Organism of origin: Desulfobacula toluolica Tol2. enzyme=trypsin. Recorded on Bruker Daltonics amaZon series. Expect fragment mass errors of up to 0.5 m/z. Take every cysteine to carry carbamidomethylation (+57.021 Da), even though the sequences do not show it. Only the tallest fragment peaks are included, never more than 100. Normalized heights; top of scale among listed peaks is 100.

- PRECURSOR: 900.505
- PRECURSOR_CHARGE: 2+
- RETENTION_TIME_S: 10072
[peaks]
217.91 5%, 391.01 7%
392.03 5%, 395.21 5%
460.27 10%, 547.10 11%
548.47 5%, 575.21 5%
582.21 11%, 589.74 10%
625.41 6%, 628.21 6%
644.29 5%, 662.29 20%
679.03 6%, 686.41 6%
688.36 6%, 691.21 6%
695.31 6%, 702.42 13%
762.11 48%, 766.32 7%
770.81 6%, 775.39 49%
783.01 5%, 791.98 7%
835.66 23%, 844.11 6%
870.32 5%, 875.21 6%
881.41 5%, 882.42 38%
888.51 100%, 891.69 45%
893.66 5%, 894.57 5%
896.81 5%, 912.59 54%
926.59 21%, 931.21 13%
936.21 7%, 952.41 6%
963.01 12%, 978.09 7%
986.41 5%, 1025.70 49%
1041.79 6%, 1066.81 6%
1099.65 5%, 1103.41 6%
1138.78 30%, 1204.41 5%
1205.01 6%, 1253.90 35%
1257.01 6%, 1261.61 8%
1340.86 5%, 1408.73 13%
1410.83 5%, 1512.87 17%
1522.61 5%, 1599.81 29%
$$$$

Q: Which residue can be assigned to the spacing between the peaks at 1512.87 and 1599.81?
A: It works out to 86.94, which fits serine (S) (residue mass 87.03).

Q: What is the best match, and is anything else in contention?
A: ISSMKDLLPILEEIAK - high, 99%

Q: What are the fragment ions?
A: 460.27 = y4, 644.29 = b6-H2O, 662.29 = b6, 702.42 = y6, 775.39 = b7, 844.11 = y15++, 888.51 = b8, 891.69 = prec-H2O++, 894.57 = y8-H2O, 912.59 = y8, 1025.70 = y9, 1138.78 = y10, 1253.90 = y11, 1340.86 = b12, 1512.87 = y13, 1599.81 = y14

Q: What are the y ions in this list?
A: y4, y6, y8, y9, y10, y11, y13, y14 and y15.